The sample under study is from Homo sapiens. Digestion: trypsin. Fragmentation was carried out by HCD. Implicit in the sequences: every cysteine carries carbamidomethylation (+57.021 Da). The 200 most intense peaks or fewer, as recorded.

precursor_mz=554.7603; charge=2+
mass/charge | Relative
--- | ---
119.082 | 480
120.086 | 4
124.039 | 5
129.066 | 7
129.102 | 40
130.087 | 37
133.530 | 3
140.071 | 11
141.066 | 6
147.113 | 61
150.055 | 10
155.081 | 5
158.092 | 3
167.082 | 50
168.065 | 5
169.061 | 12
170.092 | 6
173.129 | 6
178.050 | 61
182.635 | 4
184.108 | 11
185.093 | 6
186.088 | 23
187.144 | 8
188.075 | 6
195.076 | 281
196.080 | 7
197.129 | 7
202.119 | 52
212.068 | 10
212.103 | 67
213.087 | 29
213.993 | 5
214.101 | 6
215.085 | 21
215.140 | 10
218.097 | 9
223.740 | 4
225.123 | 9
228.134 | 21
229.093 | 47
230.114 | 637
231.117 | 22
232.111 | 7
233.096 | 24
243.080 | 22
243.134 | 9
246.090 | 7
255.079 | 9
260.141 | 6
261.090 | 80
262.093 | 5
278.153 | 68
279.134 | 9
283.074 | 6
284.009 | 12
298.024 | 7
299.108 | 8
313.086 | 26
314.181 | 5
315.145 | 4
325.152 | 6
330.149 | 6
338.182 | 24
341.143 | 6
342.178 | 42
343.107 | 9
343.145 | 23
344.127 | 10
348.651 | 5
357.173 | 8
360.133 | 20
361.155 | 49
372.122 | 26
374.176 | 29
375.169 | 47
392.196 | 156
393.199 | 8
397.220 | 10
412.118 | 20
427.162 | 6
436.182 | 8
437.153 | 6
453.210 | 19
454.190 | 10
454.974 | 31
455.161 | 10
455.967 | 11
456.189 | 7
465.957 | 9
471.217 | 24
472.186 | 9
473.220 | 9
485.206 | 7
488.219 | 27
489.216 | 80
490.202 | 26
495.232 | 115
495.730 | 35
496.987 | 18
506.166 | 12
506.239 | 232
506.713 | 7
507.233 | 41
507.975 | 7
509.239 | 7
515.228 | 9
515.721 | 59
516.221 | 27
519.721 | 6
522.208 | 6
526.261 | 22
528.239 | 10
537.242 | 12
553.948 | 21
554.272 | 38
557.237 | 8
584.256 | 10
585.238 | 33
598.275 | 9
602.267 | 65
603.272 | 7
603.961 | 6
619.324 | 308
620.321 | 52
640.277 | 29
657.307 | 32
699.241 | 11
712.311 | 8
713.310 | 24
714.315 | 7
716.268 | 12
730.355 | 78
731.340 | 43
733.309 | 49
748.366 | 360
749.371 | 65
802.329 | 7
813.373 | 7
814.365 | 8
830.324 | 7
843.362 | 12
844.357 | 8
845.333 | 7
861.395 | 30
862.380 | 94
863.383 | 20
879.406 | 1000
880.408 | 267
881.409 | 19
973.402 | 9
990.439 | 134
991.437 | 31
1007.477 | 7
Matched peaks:
* 129.102 = y1-18
* 130.087 = y1-17
* 147.113 = y1
* 202.119 = a2
* 212.103 = b2-18
* 213.087 = b2-17
* 215.140 = int(EL-28)
* 218.097 = int(NM-28)
* 225.123 = int(EL-18)
* 228.134 = int(LN)
* 229.093 = int(NN)
* 230.114 = b2
* 231.117 = b2 13C
* 233.096 = int(ME-28)
* 243.080 = int(ME-18)
* 243.134 = int(EL)
* 246.090 = int(NM)
* 260.141 = y2-18
* 261.090 = int(ME)
* 262.093 = int(ME) 13C
* 278.153 = y2
* 342.178 = int(LNN)
* 343.145 = b3-18
* 344.127 = b3-17
* 360.133 = int(NNM)
* 361.155 = b3
* 374.176 = int(MEL)
* 375.169 = y3-17
* 392.196 = y3
* 393.199 = y3 13C
* 471.217 = int(ELNN)
* 472.186 = b4-18
* 473.220 = int(LNNM)
* 488.219 = int(MELN)
* 489.216 = y4-17
* 490.202 = b4
* 495.232 = y8-18^2+
* 495.730 = y8-18^2+ 13C
* 506.239 = y4
* 619.324 = y5
* 620.321 = y5 13C
* 730.355 = y6-18
* 731.340 = y6-17
* 748.366 = y6
* 749.371 = y6 13C
* 861.395 = y7-18
* 862.380 = y7-17
* 863.383 = y7-17 13C
* 879.406 = y7
* 880.408 = y7 13C
* 881.409 = y7 13C2
* 990.439 = y8-17
* 991.437 = y8-17 13C
Matches:
* TQMELNNMK (confidence 99%)
Mods: none
Chemical formula: C44H77N13O16S2
Theoretical neutral mass: 1107.5053 Da
Error: +0.7 ppm
Intensity explained: 69%
Source protein: Translin-associated factor X-interacting protein 1 (TSNAXIP1, Q2TAA8)
Residues: 241-249
Organism: Homo sapiens
Precursor neutral mass: 1107.506 Da